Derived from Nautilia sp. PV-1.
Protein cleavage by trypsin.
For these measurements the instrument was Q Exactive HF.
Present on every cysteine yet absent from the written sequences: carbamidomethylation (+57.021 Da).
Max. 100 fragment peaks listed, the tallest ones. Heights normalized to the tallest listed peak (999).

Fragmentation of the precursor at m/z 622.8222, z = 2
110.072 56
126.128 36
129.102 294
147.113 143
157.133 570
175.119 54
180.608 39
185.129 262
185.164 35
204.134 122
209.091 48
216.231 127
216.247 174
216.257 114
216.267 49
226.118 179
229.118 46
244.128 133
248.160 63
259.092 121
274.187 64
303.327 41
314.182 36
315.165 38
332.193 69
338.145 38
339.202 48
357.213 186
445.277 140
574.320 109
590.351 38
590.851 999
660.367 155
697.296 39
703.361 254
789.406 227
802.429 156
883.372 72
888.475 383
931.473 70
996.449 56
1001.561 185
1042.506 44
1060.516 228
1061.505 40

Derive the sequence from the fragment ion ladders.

Neutral precursor mass: 1243.630 Da, from m/z 622.8222 at charge 2+.

y series, reading in from the C-terminus, initial value water plus a proton (19.018):
y1 147.113: +128.095 = K
y2 204.134: +57.021 = G
y3 332.193: +128.059 = Q
y4 445.277: +113.084 = L/I
y5 574.320: +129.043 = E
y6 703.361: +129.041 = E
y7 802.429: +99.068 = V
y8 931.473: +129.044 = E
y9 1060.516: +129.043 = E
From the last y ion to the whole peptide (MH+): 184.12 = a gap consistent with A + L/I

The steps fix [184.12 Da]EEVEELQGK, where a mass stands for residues that they leave open. Leu and Ile weigh the same, so both are written L.

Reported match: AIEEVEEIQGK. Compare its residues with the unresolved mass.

Gap 184.12 -> AI (184.121)
Calculated mass 1243.630 Da; observed 1243.630 Da.

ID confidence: very high
Annotated peaks:
- a2, 157.133
- y1-18, 129.102
- b2, 185.129
- y6, 703.361
- y9, 1060.516
- y7, 802.429
- y1, 147.113
- y4, 445.277
- y2, 204.134
- y5, 574.320
- y8, 931.473
- y3, 332.193
- y9-18, 1042.506
- y3-17, 315.165
- y3-18, 314.182